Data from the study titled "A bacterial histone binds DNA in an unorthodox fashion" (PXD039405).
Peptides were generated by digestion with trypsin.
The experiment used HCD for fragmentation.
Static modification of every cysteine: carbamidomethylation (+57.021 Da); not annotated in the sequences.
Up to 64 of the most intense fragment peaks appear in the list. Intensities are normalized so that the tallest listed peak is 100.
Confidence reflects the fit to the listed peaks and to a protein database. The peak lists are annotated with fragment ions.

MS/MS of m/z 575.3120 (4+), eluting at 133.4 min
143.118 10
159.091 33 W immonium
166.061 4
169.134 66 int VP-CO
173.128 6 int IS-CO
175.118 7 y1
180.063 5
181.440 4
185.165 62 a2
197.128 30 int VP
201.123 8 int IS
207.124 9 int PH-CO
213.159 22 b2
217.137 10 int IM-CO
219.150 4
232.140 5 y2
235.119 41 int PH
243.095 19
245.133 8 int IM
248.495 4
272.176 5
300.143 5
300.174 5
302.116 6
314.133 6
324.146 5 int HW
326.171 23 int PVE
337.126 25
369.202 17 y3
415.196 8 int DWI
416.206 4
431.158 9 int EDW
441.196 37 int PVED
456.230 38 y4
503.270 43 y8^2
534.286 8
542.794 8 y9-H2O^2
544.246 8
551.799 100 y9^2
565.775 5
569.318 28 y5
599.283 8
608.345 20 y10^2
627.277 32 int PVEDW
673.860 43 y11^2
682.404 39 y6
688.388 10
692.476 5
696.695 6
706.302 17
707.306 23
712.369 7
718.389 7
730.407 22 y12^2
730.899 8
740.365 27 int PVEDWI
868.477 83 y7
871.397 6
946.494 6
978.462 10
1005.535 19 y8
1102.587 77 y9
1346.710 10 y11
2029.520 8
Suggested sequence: LVPVEDWIMLPHWLISHGR (secure)
Elemental formula: C109H164N28O25S | Calculated monoisotopic mass: 2297.2143 Da | Intensity explained: 80% | Cleavages seen: 13 of 18 | Organism: Bdellovibrio bacteriovorus | Precursor neutral mass: 2297.219 Da